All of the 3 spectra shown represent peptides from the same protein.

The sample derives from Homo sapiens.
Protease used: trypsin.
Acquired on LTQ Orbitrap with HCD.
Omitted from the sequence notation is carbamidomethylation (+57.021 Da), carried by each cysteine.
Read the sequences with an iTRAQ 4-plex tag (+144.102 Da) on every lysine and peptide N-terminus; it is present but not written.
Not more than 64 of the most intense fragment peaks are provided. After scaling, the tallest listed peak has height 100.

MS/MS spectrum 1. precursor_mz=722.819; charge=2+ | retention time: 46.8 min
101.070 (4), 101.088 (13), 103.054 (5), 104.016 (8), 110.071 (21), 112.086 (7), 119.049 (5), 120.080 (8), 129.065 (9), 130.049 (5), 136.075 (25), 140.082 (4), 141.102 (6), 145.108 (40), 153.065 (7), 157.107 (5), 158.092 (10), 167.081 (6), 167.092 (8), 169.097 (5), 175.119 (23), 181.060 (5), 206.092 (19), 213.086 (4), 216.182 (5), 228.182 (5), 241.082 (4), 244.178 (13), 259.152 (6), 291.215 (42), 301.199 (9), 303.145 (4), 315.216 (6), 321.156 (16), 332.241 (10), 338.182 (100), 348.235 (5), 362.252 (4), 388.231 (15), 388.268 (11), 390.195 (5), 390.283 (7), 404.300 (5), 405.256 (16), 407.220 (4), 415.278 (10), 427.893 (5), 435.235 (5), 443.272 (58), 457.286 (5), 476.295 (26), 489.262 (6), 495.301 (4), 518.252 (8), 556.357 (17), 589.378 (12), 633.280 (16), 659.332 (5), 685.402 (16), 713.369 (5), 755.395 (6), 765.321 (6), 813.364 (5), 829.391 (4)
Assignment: NMQDMVEDYR, 0.99
Fragment ions:
101.070 4 imm. Q
101.088 13 unassigned
103.054 5 unassigned
104.016 8 unassigned
110.071 21 unassigned
112.086 7 imm. R-NH3
119.049 5 unassigned
120.080 8 unassigned
129.065 9 unassigned
130.049 5 unassigned
136.075 25 imm. Y
140.082 4 unassigned
141.102 6 unassigned
145.108 40 intact tag
153.065 7 unassigned
157.107 5 y1-H2O
158.092 10 y1-NH3
167.081 6 unassigned
167.092 8 unassigned
169.097 5 unassigned
175.119 23 y1
181.060 5 unassigned
206.092 19 unassigned
213.086 4 unassigned
216.182 5 unassigned
228.182 5 unassigned
241.082 4 unassigned
244.178 13 unassigned
259.152 6 b1
291.215 42 unassigned
301.199 9 unassigned
303.145 4 unassigned
315.216 6 unassigned
321.156 16 y2-NH3
332.241 10 unassigned
338.182 100 y2
348.235 5 unassigned
362.252 4 unassigned
388.231 15 unassigned
388.268 11 unassigned
390.195 5 b2
390.283 7 unassigned
404.300 5 unassigned
405.256 16 unassigned
407.220 4 unassigned
415.278 10 unassigned
427.893 5 unassigned
435.235 5 unassigned
443.272 58 unassigned
457.286 5 unassigned
476.295 26 unassigned
489.262 6 unassigned
495.301 4 unassigned
518.252 8 b3
556.357 17 unassigned
589.378 12 unassigned
633.280 16 b4
659.332 5 unassigned
685.402 16 unassigned
713.369 5 unassigned
755.395 6 unassigned
765.321 6 unassigned
813.364 5 unassigned
829.391 4 unassigned

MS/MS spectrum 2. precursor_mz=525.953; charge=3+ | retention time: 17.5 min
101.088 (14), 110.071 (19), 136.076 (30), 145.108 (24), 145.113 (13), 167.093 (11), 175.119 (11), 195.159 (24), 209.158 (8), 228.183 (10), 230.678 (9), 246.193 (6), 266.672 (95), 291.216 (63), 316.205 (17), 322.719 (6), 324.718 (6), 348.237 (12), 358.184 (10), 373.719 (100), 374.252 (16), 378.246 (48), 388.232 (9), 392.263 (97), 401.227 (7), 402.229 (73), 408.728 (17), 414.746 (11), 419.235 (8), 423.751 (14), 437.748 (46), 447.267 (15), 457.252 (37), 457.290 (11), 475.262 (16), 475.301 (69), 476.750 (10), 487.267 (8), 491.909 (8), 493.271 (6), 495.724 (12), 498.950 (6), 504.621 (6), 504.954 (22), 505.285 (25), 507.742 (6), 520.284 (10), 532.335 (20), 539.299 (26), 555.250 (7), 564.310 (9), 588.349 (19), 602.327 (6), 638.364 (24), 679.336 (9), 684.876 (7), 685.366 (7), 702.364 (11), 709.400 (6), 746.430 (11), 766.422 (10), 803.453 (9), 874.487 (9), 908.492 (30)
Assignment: KDVDGAYM(ox)TK, 0.99
Fragment ions:
101.088 14 unassigned
110.071 19 unassigned
136.076 30 imm. Y
145.108 24 unassigned
145.113 13 unassigned
167.093 11 unassigned
175.119 11 unassigned
195.159 24 unassigned
209.158 8 b1^2
228.183 10 unassigned
230.678 9 unassigned
246.193 6 unassigned
266.672 95 b2^2
291.216 63 y1
316.205 17 b3^2
322.719 6 unassigned
324.718 6 unassigned
348.237 12 unassigned
358.184 10 unassigned
373.719 100 b4^2
374.252 16 y2-H2O
378.246 48 unassigned
388.232 9 unassigned
392.263 97 y2
401.227 7 unassigned
402.229 73 b5^2
408.728 17 unassigned
414.746 11 unassigned
419.235 8 unassigned
423.751 14 unassigned
437.748 46 b6^2
447.267 15 unassigned
457.252 37 unassigned
457.290 11 unassigned
475.262 16 unassigned
475.301 69 y3-CH4SO
476.750 10 unassigned
487.267 8 unassigned
491.909 8 unassigned
493.271 6 unassigned
495.724 12 unassigned
498.950 6 unassigned
504.621 6 prec-CH4SO^3
504.954 22 unassigned
505.285 25 unassigned
507.742 6 unassigned
520.284 10 unassigned
532.335 20 b2
539.299 26 y3
555.250 7 unassigned
564.310 9 unassigned
588.349 19 unassigned
602.327 6 unassigned
638.364 24 y4-CH4SO
679.336 9 unassigned
684.876 7 unassigned
685.366 7 unassigned
702.364 11 y4
709.400 6 y5-CH4SO
746.430 11 b4
766.422 10 y6-CH4SO
803.453 9 b5
874.487 9 b6
908.492 30 unassigned

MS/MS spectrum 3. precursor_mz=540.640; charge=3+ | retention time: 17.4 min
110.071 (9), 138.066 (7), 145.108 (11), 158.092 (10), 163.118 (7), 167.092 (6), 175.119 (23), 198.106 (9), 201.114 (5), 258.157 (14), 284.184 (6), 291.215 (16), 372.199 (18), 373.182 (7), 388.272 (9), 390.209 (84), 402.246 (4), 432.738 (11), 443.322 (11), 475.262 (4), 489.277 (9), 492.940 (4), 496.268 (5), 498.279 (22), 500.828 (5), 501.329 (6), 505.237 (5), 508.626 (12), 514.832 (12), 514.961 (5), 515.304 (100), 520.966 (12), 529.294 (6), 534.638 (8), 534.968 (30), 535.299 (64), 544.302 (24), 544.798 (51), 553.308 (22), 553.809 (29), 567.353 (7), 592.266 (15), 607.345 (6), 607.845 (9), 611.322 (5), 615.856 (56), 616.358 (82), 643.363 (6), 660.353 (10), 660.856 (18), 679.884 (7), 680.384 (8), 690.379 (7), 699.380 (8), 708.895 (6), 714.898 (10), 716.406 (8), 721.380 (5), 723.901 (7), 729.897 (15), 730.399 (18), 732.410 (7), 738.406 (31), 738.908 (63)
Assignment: RVDQLKSDQSR, 0.99
Fragment ions:
110.071 9 unassigned
138.066 7 unassigned
145.108 11 intact tag
158.092 10 y1-NH3
163.118 7 unassigned
167.092 6 unassigned
175.119 23 y1
198.106 9 unassigned
201.114 5 unassigned
258.157 14 b3^2
284.184 6 unassigned
291.215 16 unassigned
372.199 18 y3-H2O
373.182 7 y3-NH3
388.272 9 unassigned
390.209 84 y3
402.246 4 unassigned
432.738 11 y6^2
443.322 11 unassigned
475.262 4 internal KSD
489.277 9 y7^2
492.940 4 unassigned
496.268 5 unassigned
498.279 22 b3-NH3
500.828 5 unassigned
501.329 6 unassigned
505.237 5 y4
508.626 12 unassigned
514.832 12 b6^2
514.961 5 unassigned
515.304 100 b3
520.966 12 unassigned
529.294 6 unassigned
534.638 8 prec-H2O^3
534.968 30 prec-NH3^3
535.299 64 unassigned
544.302 24 y8-H2O^2
544.798 51 y8-NH3^2
553.308 22 y8^2
553.809 29 y8^2 iso1
567.353 7 unassigned
592.266 15 y5
607.345 6 b8-NH3^2
607.845 9 b8-NH3^2 iso1
611.322 5 unassigned
615.856 56 b8^2
616.358 82 b8^2 iso1
643.363 6 b4
660.353 10 y10^2
660.856 18 unassigned
679.884 7 b9^2
680.384 8 b9^2 iso1
690.379 7 unassigned
699.380 8 unassigned
708.895 6 unassigned
714.898 10 unassigned
716.406 8 unassigned
721.380 5 unassigned
723.901 7 unassigned
729.897 15 unassigned
730.399 18 unassigned
732.410 7 unassigned
738.406 31 unassigned
738.908 63 unassigned

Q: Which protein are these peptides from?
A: Keratin, type II cytoskeletal 1 (KRT1, P04264).

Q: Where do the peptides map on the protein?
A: RVDQLKSDQSR (241-251), NMQDMVEDYR (258-267), KDVDGAYMTK (289-298).

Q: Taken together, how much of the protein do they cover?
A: Of 644 residues, they cover 31 (5%).